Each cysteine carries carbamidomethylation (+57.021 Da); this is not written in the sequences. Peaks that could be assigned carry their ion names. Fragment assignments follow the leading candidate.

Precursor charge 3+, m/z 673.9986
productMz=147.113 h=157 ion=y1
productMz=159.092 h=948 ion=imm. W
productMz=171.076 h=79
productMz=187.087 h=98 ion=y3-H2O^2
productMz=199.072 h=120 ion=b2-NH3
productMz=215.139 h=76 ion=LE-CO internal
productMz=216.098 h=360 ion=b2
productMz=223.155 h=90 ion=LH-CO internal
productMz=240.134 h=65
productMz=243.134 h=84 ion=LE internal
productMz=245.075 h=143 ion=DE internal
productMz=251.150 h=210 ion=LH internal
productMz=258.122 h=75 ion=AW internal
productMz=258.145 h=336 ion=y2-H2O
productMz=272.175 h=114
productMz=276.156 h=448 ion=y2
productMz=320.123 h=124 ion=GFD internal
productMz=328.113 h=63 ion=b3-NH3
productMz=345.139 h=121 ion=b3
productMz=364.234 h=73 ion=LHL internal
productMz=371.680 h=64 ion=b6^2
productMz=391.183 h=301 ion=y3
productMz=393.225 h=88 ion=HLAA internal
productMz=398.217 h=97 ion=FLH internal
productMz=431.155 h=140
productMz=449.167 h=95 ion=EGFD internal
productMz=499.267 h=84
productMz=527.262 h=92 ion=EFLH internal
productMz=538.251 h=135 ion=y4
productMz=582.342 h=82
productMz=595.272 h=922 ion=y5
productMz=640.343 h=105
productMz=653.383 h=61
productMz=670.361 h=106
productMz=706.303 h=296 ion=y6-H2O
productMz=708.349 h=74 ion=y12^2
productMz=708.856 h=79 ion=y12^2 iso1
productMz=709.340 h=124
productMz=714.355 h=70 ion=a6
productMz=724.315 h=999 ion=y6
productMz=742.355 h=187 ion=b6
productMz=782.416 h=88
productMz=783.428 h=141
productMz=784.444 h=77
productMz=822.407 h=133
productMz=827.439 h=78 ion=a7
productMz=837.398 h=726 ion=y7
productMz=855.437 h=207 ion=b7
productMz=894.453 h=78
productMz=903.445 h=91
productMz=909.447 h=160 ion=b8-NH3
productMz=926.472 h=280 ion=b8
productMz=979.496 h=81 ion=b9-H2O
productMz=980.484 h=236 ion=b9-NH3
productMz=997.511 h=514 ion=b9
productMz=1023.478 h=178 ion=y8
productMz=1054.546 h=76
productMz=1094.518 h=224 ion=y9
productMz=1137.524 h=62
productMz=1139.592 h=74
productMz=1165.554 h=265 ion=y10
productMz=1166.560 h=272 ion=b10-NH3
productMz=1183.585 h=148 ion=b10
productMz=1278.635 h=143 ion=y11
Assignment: TNEFLHLAAWLEGFDEK [99%]
PTMs: none
Chemical formula: C94H134N22O28
Error: +0.1 ppm
Bonds covered: 14 of 16
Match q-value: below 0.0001
Order taken from the database: T1-N2, F4-L5

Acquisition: Sample conditions: organism: Bdellovibrio bacteriovorus; material: cells; extract: whole cell extract; method: Q Exactive, HCD, 120 min gradient. The peptides result from digestion with trypsin. The spectra were recorded with HCD fragmentation.